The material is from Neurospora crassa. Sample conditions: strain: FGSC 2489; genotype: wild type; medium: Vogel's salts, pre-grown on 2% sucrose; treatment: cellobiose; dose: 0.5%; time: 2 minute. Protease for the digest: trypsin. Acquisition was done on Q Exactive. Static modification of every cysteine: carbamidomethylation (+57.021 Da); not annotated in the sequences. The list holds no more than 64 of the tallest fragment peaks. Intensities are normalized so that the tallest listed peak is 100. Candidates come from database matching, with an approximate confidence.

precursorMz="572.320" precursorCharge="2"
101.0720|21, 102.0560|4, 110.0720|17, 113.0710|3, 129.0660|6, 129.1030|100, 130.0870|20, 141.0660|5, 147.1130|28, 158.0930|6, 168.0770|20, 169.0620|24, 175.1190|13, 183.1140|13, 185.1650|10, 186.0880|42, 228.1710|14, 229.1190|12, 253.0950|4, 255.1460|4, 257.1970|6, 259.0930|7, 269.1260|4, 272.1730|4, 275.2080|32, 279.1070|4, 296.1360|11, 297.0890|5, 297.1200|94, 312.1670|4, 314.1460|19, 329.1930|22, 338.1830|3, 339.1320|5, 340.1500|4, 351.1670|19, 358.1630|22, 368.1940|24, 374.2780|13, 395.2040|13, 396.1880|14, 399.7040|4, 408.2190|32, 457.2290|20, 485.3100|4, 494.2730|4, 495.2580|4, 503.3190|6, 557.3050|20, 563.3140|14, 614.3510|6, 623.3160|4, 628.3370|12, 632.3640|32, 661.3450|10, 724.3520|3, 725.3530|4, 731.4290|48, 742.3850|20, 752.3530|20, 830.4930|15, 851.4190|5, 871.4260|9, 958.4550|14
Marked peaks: 147.1130 [y1 +K]; 275.2080 [y2 +K]; 374.2780 [y3 +V]; 503.3190 [y4 +E]; 632.3640 [y5 +E]; 731.4290 [y6 +V]; 830.4930 [y7 +V]; 186.0880 [b2 +QG]; 314.1460 [b3 +Q]; 129.1030 [y1-H2O]; 130.0870 [y1-NH3]; 257.1970 [y2-H2O]; 485.3100 [y4-H2O]; 614.3510 [y5-H2O]; 168.0770 [b2-H2O]; 169.0620 [b2-NH3]; 296.1360 [b3-H2O]; 297.1200 [b3-NH3]; 395.2040 [b4-H2O]; 396.1880 [b4-NH3]; 494.2730 [b5-H2O]; 495.2580 [b5-NH3]; 623.3160 [b6-H2O]; 752.3530 [b7-H2O]; 851.4190 [b8-H2O]; 101.0720 [a1]; 158.0930 [a2]; 563.3140 [p-H2O^2]; 228.1710 [int VK]; 229.1190 [int VE]; 259.0930 [int EE]; 340.1500 [int VEE-H2O]; 358.1630 [int VEE]; 457.2290 [int VVEE]; 102.0560 [immonium E]
Proposed peptides:
1) QGQVVEEVKK (very high)
PTMs: none
Theoretical neutral mass: 1142.6295 Da
Bond coverage: 8 of 9
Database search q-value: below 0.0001
Taxon: Neurospora crassa
Order taken from the database: Q1-G2